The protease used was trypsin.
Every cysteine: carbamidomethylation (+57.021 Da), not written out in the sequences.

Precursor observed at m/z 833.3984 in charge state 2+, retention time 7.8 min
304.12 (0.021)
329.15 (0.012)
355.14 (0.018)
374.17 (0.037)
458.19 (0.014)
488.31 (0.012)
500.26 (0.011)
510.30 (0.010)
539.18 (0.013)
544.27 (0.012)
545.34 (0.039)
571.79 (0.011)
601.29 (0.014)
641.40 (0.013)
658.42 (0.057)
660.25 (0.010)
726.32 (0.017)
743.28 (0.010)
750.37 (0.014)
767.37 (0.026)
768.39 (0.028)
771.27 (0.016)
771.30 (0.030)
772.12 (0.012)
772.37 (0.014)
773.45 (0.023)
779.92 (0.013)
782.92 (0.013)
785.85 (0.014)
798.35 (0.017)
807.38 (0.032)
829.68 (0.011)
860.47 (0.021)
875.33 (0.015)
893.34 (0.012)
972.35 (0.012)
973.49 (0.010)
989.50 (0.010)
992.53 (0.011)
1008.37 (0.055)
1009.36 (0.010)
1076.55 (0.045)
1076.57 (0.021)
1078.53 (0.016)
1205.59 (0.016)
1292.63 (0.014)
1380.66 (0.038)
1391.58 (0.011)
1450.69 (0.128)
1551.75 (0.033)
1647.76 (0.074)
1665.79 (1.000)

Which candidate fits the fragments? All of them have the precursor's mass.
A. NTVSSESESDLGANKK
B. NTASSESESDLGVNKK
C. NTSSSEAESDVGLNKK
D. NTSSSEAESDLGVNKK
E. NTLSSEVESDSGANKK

(B)
The b and y ion matches total 3 for A, 14 for B, 8 for C, 10 for D and 3 for E.

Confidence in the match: firm, 99%
Ions assigned: 488.31: y4; 545.34: y5; 658.42: y6; 773.45: y7; 860.47: y8; 989.50: y9; 1076.57: y10; 1205.59: y11; 1292.63: y12; 1450.69: y14; 1551.75: y15; 374.17: b4; 893.34: b9; 1008.37: b10; 1391.58: b14; 641.40: y6-NH3; 767.37: y15-H2O^2+; 660.25: b7-NH3; 875.33: b9-H2O; 1665.79: parent